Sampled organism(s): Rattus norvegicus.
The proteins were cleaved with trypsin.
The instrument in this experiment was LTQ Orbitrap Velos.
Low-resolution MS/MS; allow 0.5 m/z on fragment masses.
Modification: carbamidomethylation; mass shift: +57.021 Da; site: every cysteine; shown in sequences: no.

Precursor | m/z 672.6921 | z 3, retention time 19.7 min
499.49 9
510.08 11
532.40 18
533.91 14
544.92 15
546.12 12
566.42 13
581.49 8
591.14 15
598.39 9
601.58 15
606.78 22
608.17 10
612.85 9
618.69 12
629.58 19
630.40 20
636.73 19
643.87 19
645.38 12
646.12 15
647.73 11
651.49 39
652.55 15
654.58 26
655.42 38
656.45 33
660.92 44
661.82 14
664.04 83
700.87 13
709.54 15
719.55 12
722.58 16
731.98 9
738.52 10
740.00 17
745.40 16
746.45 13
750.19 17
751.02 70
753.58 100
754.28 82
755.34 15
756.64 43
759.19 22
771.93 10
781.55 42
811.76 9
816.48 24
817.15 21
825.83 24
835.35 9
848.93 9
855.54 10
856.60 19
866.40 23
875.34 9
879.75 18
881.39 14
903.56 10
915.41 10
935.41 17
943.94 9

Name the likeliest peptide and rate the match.
- EGVVAAAEKTKQGVTEAAEK [0.99]

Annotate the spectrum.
{"y11++": 581.49, "y12++": 645.38, "y14++": 745.40, "y16++": 816.48, "b7": 598.39, "b9": 855.54, "y18++ or y9-NH3": 915.41}

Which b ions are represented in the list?
b7 and b9.

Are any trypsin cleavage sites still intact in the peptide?
It contains 2, located after K9 and K11.